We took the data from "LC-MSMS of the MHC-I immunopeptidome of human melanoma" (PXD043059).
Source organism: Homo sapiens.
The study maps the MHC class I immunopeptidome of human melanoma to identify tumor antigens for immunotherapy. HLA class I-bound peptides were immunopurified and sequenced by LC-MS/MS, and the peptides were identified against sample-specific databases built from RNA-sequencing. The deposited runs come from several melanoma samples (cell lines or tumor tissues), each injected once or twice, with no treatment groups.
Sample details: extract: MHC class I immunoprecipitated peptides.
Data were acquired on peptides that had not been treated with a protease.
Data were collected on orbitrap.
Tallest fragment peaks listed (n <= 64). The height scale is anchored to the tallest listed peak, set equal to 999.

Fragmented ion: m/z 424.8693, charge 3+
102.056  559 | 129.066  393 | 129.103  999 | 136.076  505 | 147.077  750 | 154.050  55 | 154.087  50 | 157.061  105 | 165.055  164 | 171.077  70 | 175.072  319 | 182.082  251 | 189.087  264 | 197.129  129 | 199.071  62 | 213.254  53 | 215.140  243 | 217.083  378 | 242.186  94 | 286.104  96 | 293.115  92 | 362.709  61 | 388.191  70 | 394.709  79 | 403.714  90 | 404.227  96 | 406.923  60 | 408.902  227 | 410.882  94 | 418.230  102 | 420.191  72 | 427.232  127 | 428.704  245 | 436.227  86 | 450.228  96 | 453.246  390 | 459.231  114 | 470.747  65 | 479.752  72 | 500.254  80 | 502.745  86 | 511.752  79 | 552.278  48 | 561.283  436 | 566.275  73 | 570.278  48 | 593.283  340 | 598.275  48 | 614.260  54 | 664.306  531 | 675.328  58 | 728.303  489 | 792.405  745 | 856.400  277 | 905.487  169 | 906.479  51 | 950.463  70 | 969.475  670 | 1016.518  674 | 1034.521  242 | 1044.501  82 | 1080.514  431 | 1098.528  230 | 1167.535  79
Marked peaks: {"y1": 182.08, "y4": 614.26, "y5": 728.30, "y6": 856.40, "y6(2+)": 428.70, "y8": 1098.53, "y9(2+)": 593.28, "b2": 175.07, "y2-H2O": 293.12, "y5-CH4SO": 664.31, "y6-CH4SO": 792.41, "y6-NH3(2+)": 420.19, "y7-CH4SO": 905.49, "y8-H2O": 1080.51, "y9-CH4SO(2+)": 561.28, "b2-H2O": 157.06, "b3-H2O": 286.10, "a2": 147.08, "immonium E": 102.06, "immonium Y": 136.08}
Candidates, best first: {"SSELKNRM(+15.99)EY": "confident"}
Molecular formula: C52H85N15O20S
Theoretical neutral mass: 1271.5816 Da
Cleavages seen: 6 of 9
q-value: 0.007
From protein: Serine/threonine-protein kinase PLK2 (PLK2, Q9NYY3)
Protein's organism: Homo sapiens
Residues whose order the peaks leave open: E3-L4, R7-E9